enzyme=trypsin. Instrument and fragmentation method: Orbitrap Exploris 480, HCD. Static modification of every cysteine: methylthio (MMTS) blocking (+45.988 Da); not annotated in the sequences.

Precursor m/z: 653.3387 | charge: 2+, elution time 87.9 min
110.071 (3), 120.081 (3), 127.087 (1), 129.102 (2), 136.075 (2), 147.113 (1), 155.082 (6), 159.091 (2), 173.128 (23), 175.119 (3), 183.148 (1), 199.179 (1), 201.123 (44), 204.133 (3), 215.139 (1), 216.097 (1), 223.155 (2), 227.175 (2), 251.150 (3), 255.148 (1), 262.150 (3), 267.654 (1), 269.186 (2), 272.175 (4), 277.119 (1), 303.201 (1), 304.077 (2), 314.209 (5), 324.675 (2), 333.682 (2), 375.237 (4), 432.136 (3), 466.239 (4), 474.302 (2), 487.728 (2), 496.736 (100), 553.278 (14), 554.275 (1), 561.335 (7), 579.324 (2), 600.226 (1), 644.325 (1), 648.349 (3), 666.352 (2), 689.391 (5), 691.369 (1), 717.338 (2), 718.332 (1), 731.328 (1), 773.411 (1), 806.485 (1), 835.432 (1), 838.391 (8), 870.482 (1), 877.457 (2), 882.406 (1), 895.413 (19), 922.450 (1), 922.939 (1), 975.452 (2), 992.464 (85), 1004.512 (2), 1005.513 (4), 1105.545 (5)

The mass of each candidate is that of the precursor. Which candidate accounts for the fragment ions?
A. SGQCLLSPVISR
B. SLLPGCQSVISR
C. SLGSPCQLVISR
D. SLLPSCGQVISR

SLLPGCQSVISR (B). Matched b and y ions: 4 for A, 14 for B, 7 for C and 11 for D.

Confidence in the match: 99%
Peak labels: 127.087 is int(PG-28), 155.082 is int(PG), 173.128 is a_2, 175.119 is y_1, 199.179 is int(LL-28), 201.123 is b_2, 216.097 is int(QS), 227.175 is int(LL), 262.150 is y_2, 304.077 is int(PGC), 314.209 is b_3, 375.237 is y_3, 432.136 is int(PGCQ), 474.302 is y_4, 487.728 is y_9-18^2, 496.736 is y_9^2, 553.278 is y_10^2, 561.335 is y_5, 644.325 is precursor-18^2, 689.391 is y_6, 838.391 is y_7, 895.413 is y_8, 992.464 is y_9, 1105.545 is y_10